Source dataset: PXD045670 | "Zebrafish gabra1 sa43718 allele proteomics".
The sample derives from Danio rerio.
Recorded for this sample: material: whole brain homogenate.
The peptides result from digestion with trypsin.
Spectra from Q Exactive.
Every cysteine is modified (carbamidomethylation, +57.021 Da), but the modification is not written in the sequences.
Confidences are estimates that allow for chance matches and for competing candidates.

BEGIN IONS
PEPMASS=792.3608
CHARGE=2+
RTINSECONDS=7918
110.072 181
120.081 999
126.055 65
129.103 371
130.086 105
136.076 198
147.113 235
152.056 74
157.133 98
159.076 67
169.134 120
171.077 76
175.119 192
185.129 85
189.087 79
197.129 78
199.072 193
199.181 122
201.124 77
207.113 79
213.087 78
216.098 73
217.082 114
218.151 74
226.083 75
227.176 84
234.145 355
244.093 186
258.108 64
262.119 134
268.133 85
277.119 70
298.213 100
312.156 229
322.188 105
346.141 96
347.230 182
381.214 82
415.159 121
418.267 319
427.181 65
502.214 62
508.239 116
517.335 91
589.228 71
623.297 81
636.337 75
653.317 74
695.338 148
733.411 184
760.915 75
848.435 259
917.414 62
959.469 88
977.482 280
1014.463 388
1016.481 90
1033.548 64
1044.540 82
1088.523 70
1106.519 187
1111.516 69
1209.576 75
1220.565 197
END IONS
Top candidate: ESFNEEDSEVALSK - almost certain
Modifications: none; Chemical formula: C66H102N16O29; Calculated mass: 1582.6999 Da; Precursor error: +4.5 ppm; Share of listed intensity explained: 57%; Bond coverage: 11 of 13; From protein: Zinc finger protein 318 isoform X1 (znf318, A0AC58H3P5); Location: 1786-1799; Organism: Danio rerio; Observed mass: 1582.707 Da
What each peak is: 120.081 = imm(F) | 129.103 = y1-18 | 234.145 = y2 | 418.267 = y4 | 977.482 = y9 | 848.435 = y8 | 147.113 = y1 | 1220.565 = y11 | 199.072 = b2-18 | 1106.519 = y10 | 244.093 = int NE | 733.411 = y7 | 347.230 = y3 | 262.119 = int FN | 217.082 = b2 | 130.086 = y1-17 | 157.133 = int AL-28 | 346.141 = b3-18 | 517.335 = y5 | 959.469 = y9-18 | 185.129 = int AL | 189.087 = a2 | 201.124 = int LS | 226.083 = int NE-18 | 216.098 = int NE-28 | 589.228 = b5-18